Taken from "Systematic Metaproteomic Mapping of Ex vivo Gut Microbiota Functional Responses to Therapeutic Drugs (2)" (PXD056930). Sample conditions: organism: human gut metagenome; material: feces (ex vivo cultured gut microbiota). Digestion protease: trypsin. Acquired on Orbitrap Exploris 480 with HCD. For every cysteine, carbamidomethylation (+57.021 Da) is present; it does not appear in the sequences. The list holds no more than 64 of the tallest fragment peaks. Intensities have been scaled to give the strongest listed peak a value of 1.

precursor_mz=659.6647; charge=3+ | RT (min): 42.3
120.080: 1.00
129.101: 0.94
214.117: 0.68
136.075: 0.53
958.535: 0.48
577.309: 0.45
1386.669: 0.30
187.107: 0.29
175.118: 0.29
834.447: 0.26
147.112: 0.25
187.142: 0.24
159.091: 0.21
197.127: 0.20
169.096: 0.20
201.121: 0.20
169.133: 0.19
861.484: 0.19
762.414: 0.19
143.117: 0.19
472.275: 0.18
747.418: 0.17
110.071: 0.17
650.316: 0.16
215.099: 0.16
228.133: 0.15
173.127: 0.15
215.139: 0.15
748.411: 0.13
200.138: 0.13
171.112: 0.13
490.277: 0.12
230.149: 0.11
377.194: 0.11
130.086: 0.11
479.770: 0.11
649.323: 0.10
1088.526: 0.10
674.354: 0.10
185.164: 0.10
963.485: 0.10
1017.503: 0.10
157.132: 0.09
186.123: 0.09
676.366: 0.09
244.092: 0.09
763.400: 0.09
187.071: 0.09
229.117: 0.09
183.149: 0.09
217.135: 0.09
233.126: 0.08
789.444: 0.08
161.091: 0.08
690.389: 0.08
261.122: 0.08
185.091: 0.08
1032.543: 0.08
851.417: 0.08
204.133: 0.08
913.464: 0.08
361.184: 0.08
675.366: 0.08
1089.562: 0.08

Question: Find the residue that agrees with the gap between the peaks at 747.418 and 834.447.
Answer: That is a gap of 87.029, so it matches serine (S) (residue mass 87.032).

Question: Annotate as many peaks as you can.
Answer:
175.12 → y1+
377.19 → y3+
490.28 → y4+
577.31 → y5+
690.39 → y6+
747.42 → y7+
834.45 → y8+
963.49 → y9+
1386.67 → y12+
215.10 → b2+
851.42 → b7+
187.11 → a2+
120.08 → immonium F
136.08 → immonium Y

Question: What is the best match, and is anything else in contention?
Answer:
1. VDFTKPYYESGLSIMAR | 99%

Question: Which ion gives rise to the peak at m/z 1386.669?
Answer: m/z: 1386.669 | Ion: y12+ | Description: the last 12 residues (PYYESGLSIMAR), charge 1+

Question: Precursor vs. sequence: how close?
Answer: The expected m/z is 659.6644, making the error +0.5 ppm.

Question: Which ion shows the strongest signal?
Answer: m/z 120.080 represents immonium F, namely the immonium ion of phenylalanine.

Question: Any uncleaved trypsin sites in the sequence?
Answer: No missed cleavages.